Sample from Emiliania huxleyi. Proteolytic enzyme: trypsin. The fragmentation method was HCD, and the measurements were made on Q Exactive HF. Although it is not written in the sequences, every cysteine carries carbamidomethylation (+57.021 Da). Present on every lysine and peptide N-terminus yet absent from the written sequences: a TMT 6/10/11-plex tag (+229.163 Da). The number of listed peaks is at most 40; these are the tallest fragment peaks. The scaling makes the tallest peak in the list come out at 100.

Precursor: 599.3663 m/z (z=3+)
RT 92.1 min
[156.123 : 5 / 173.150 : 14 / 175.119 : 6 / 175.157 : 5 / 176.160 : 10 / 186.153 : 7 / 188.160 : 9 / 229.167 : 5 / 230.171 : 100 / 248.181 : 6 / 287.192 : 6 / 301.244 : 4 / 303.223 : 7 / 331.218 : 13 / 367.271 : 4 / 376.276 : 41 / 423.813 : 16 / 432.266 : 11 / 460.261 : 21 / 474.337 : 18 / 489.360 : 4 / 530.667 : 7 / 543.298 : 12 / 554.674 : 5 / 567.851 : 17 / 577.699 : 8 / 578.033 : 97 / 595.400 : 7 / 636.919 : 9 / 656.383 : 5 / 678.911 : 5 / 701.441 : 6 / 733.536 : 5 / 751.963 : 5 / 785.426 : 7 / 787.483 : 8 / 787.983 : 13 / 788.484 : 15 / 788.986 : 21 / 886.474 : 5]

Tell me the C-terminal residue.
The residue is lysine (K).

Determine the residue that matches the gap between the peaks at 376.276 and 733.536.
gap=357.260; residue=lysine (K) with a TMT 6/10/11-plex tag; residue mass=357.258

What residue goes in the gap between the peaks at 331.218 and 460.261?
That is a gap of 129.043, so it matches glutamate (E) (residue mass 129.043).

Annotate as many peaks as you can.
y1+ 376.276
y2+ 733.536
y2++ 367.271
y3++ 423.813
y4++ 474.337
y6++ 595.400
b1+ 331.218
b2+ 460.261
b3-CH4SO+ 543.298
b4-CH4SO+ 656.383
b5-CH4SO+ 785.426
b6-CH4SO+ 886.474
a1+ 303.223
a2+ 432.266
parent-CH4SO+++ 578.033
internal ETLK 701.441
whole tag 230.171

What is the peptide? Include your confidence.
TEM[Oxidation]LETLKK
How sure: very strong

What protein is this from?
Protein disulfide-isomerase-like protein EhSep2 (SEP2, Q50KB1), residues 158 to 166 (not unique: other genes encoding it, 1).

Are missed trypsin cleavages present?
Yes: after K8 (1 in all).